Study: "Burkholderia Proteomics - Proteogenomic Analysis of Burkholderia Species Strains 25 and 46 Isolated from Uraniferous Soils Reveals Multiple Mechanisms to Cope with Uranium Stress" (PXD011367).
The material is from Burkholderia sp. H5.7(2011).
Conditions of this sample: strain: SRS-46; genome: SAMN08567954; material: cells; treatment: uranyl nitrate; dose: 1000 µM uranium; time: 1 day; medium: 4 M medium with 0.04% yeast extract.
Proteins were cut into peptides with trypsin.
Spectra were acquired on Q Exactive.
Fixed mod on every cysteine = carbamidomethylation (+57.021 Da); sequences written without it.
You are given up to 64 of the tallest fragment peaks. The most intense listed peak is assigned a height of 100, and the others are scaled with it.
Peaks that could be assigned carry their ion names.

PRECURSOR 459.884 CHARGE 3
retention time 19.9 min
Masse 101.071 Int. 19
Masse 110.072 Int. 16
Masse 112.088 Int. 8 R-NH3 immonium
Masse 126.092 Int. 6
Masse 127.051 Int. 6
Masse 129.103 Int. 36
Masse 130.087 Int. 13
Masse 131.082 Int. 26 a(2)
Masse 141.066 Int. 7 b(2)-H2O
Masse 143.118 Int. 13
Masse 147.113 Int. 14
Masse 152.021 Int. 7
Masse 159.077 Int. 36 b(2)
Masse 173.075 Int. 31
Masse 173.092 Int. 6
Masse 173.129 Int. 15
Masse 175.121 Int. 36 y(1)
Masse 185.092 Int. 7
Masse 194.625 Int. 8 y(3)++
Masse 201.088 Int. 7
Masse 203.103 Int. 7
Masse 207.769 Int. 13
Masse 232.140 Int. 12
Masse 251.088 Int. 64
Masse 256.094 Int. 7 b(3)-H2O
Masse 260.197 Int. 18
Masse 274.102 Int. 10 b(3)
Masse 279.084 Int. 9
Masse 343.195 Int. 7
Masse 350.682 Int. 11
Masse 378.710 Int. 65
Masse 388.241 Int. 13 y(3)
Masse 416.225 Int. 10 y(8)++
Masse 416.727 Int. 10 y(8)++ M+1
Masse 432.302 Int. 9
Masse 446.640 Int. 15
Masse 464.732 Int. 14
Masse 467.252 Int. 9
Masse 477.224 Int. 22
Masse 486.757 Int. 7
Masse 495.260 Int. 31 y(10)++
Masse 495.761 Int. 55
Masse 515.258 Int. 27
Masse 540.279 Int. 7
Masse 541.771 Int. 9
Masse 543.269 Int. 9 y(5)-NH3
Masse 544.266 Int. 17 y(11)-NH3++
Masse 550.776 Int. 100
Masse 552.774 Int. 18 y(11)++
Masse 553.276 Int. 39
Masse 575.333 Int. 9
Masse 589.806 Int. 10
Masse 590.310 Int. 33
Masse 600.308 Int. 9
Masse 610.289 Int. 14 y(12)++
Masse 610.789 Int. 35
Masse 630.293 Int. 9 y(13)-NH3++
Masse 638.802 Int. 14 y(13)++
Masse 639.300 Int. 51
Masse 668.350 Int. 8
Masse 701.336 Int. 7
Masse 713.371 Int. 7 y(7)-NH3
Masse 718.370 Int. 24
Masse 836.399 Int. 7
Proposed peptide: TGDDGTTGLGDGRR, probability 0.99
Formula: C52H88N20O24
Bond coverage: 7 of 13
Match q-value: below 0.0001
Neutral mass: 1376.630 Da
Stretches of unproven order: G5-T6, T7-D11, G12-R13